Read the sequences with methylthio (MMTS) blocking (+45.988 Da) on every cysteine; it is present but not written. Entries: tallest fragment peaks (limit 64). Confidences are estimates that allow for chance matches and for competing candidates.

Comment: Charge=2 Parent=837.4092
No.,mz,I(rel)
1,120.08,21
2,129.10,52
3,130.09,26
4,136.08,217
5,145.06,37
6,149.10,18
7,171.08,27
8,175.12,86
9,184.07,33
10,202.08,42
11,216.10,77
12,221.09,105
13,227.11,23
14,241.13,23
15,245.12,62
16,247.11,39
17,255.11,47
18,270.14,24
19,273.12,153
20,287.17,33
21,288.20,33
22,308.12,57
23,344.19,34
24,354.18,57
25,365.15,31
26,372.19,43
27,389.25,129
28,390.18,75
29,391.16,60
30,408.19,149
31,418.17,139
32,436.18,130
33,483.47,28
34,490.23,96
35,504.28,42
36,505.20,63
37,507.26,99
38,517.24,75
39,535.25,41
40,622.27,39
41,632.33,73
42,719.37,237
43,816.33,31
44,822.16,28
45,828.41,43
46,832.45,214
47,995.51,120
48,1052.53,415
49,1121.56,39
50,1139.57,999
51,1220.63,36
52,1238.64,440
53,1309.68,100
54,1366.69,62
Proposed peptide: YGSGAVSGYLSQDTLR
Chance of being right: 99%
PTMs: none
Calculated mass: 1672.8057 Da
Share of listed intensity explained: 82%
Cleavages seen: 14 of 15
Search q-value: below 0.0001
Precursor neutral mass: 1672.804 Da
Residues the ladder does not order: Y1-G2
Identified fragments: [(136.08, "Imm-Y"), (145.06, "GS internal"), (175.12, "y(1)"), (184.07, "GSG-18 internal"), (202.08, "GSG internal"), (216.10, "SQ internal"), (221.09, "b(2)"), (273.12, "GSGA internal"), (288.20, "y(2)"), (308.12, "b(3)"), (365.15, "b(4)"), (389.25, "y(3)"), (408.19, "a(5)"), (418.17, "b(5)-18"), (436.18, "b(5)"), (504.28, "y(4)"), (507.26, "a(6)"), (517.24, "b(6)-18"), (535.25, "b(6)"), (632.33, "y(5)"), (719.37, "y(6)"), (828.41, "precursor-18^2"), (832.45, "y(7)"), (995.51, "y(8)"), (1052.53, "y(9)"), (1121.56, "y(10)-18"), (1139.57, "y(10)"), (1220.63, "y(11)-18"), (1238.64, "y(11)"), (1309.68, "y(12)"), (1366.69, "y(13)")]

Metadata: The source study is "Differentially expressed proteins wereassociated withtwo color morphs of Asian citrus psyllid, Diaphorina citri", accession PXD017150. The biological material was derived from Diaphorina citri. Digest: trypsin. Instrument for these spectra: Q Exactive.